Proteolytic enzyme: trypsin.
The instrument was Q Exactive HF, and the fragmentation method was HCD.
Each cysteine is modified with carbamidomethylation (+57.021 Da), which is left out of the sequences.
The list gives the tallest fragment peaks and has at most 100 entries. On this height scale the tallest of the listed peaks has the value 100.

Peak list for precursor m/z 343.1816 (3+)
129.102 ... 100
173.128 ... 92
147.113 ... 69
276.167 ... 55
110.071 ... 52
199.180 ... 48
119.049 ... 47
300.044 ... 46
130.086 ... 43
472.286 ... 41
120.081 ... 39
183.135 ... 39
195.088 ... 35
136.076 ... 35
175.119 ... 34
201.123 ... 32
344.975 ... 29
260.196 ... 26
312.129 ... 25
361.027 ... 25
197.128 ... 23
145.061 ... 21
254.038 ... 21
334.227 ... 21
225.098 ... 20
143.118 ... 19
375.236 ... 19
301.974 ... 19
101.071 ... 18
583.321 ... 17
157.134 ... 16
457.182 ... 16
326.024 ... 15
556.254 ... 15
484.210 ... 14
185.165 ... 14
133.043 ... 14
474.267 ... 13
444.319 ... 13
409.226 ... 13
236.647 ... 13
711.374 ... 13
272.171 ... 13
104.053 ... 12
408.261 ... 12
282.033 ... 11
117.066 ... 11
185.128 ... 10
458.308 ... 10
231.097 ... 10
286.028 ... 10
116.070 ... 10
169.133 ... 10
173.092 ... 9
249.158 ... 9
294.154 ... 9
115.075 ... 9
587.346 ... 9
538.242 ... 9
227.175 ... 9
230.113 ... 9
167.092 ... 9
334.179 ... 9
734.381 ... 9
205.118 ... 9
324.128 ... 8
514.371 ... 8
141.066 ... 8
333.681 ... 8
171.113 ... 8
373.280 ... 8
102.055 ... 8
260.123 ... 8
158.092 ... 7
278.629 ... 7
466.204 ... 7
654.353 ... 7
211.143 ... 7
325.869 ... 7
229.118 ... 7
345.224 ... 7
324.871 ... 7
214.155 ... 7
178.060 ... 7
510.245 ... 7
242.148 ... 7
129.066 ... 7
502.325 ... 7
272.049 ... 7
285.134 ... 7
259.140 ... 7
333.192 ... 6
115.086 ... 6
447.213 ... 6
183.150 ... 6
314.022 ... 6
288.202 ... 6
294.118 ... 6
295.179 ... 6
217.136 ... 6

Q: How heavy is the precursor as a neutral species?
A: A neutral mass of 1026.523 Da follows from (m/z − 1.00728) × 3.

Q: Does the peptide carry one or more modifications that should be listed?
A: Nope.

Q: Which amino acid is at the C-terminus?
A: Arginine, R.

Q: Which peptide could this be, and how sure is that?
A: VGHFDPVTR
Est. probability: 0.99

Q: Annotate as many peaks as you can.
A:
ion	m/z
y(1)	175.119
y(2)	276.167
y(3)	375.236
y(4)	472.286
y(4)^2	236.647
y(6)	734.381
b(3)	294.154
b(5)	556.254
b(5)^2	278.629
y(1)-17	158.092
y(2)-17	259.140
b(5)-18	538.242
a(2)	129.102
GHFD internal	457.182
immonium H	110.071
immonium F	120.081

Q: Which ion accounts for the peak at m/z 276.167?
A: The ion y(2) accounts for m/z 276.167: the last 2 residues (TR), charge 1+.

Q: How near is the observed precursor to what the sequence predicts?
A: Error in ppm: -1.7 (calculated m/z 343.1822).

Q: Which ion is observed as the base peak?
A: For m/z 129.102, the assignment is a(2): the first 2 residues (VG), charge 1+, minus CO.